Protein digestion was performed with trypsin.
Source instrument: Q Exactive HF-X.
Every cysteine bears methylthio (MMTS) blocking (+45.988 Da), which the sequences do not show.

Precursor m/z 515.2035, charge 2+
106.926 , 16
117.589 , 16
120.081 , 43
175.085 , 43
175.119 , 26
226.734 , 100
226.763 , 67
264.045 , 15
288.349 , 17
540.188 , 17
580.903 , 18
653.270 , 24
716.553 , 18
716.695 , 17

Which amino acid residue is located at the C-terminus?
Arginine, R.

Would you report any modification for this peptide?
Negative.

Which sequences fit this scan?
  NCLLSCER: 99%

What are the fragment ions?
{"175.119": "y1", "653.270": "y5", "540.188": "y4", "264.045": "b2"}

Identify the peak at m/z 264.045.
That peak, m/z 264.045, is b2: the first 2 residues (NC), charge 1+.

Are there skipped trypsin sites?
No, none.

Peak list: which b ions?
b2.

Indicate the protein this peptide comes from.
Fanconi anemia group D2 protein (FANCD2, Q9BXW9), residues 112 to 119.